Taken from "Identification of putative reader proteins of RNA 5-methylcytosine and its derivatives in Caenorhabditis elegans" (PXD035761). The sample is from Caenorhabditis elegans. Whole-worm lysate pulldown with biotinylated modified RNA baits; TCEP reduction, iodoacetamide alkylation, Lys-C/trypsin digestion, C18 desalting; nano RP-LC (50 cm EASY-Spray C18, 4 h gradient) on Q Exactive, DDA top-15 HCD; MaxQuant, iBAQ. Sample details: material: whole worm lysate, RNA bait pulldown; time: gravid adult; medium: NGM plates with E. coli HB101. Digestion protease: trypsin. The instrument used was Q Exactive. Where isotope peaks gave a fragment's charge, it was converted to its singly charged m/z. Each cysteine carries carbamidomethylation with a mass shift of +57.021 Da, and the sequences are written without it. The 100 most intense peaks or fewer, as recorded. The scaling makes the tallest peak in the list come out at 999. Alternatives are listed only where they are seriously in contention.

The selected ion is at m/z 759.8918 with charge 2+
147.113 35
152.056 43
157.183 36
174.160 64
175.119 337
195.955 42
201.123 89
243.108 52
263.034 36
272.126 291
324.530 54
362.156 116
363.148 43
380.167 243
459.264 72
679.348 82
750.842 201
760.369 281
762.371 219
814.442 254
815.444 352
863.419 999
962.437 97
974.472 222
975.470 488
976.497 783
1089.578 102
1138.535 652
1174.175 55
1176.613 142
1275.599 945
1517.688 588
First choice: GVDASLITSSENVAR (99%)
Formula: C62H107N19O25
Precursor error: +0.3 ppm
Matched intensity: 37%
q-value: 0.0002
Source protein: CUE domain-containing protein (CELE_Y71F9AL.9, Q9N4I3)
Protein positions: 269-283
Species: Caenorhabditis elegans
Order taken from the database: G1-D3, S9-E11, N12-A14
Fragment matches: 175.119 [y1], 272.126 [b3], 459.264 [y4], 762.371 [y7], 863.419 [y8], 976.497 [y9], 1089.578 [y10], 1176.613 [y11]